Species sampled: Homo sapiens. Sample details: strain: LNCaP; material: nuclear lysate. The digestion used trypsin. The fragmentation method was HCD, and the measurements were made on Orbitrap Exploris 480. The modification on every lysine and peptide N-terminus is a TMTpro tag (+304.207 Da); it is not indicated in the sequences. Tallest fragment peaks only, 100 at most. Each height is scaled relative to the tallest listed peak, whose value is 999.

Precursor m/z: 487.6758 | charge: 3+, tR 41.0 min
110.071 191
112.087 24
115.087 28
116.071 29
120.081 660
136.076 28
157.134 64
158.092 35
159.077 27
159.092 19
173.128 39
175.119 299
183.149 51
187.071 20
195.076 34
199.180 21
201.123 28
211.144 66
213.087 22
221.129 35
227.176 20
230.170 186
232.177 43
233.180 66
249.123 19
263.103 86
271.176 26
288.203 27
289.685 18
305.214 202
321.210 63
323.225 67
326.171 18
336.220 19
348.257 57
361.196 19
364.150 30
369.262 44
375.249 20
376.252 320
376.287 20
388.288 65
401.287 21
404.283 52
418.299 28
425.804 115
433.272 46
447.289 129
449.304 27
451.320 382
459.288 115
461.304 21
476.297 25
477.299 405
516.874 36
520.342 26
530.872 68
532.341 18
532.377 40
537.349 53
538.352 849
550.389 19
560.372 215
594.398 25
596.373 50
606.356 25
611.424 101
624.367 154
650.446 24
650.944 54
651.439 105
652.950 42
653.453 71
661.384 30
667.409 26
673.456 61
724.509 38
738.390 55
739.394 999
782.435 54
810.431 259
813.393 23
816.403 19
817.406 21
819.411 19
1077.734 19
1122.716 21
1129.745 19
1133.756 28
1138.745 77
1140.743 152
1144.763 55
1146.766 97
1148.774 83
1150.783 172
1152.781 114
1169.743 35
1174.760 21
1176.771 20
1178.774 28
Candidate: KIPIIIR (highly likely, 90%)
Modifications: only the fixed ones | Molecular formula: C57[13C]14H127N13[15N]4O14 | Theoretical neutral mass: 1460.0100 Da | Explained intensity: 11% | Cleavages seen: 5 of 6 | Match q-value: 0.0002 | Organism: Homo sapiens
Matched peaks: 112.087 immonium R-NH3, 158.092 y1-NH3, 175.119 y1, 271.176 y2-NH3, 288.203 y2, 305.214 intact tag, 369.262 b1 2+, 401.287 y3, 425.804 b2 2+, 530.872 b4 2+, 594.398 y5-NH3, 611.424 y5, 724.509 y6